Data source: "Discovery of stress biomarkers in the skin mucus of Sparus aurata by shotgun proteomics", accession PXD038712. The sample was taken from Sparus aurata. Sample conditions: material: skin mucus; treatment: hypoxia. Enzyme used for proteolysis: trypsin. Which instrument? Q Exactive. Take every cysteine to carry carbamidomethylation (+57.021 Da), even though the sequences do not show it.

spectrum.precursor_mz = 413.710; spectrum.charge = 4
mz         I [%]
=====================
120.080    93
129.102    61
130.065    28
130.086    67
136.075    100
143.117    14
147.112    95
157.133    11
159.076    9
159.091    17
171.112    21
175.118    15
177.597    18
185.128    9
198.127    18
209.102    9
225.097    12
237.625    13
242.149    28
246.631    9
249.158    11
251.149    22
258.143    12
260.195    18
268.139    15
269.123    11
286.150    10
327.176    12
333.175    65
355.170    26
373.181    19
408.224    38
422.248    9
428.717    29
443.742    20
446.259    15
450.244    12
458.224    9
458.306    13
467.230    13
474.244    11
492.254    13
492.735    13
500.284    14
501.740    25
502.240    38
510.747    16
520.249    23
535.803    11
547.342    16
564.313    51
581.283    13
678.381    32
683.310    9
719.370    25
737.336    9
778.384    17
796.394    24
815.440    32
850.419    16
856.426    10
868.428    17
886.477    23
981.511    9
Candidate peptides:
* ERSFYLHSWLGEK	99%
PTMs: none; Calculated monoisotopic mass: 1650.8154 Da; Share of listed intensity explained: 60%; Bonds covered: 10 of 12; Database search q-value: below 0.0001; Protein: Scinderin like a (scinla, A0A671V506)
Assignments:
120.080 → imm. F
129.102 → y1-H2O
130.086 → y1-NH3
136.075 → imm. Y
147.112 → y1
159.091 → imm. W
225.097 → int. HS
251.149 → int. LH
258.143 → y2-H2O
268.139 → b2-H2O
269.123 → b2-NH3
286.150 → b2
333.175 → y3
355.170 → b3-H2O
373.181 → b3
428.717 → y7++
446.259 → y4
458.224 → b7-H2O++
467.230 → b7++
492.254 → a4
501.740 → b8-H2O++
502.240 → b4-H2O
510.747 → b8++
520.249 → b4
683.310 → b5
719.370 → y6
778.384 → b6-H2O
796.394 → b6
856.426 → y7
Further peaks fit a co-eluting peptide: LGALAHMSSLLK, charge 3, m/z 414.24; its peaks: b2 171.112, b3 242.149, y2 260.195, y5 547.342, y6 678.381, y7 815.440, b9 868.428, y8 886.477, b10 981.511